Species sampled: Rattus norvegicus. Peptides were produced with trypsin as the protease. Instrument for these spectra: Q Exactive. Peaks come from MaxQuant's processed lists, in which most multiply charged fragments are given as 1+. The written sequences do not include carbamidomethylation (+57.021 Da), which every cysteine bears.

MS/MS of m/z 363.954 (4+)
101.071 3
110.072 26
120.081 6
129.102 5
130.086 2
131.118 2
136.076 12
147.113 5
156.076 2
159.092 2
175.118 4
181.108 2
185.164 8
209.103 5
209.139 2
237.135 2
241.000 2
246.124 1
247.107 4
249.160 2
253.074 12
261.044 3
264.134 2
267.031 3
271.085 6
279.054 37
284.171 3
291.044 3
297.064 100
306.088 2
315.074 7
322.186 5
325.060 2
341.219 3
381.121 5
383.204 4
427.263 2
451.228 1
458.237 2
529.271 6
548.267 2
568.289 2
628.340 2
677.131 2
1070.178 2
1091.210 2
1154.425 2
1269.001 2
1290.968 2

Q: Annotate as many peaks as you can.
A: imm(H) (110.072), imm(Y) (136.076), a2 (185.164), y5 (529.271), y1-H2O (129.102), internal LAH (322.186), y1 (147.113), y7^2+ (383.204), y2 (284.171), imm(Q) (101.071), b3 (341.219), y6 (628.340), y1-NH3 (130.086), y4 (458.237)

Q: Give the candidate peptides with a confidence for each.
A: VIQYLAHVASSHK
Confidence in the match: 99%

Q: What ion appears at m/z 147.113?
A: The peak at m/z 147.113 comes from y1, that is, the last residue (K), charge 1+.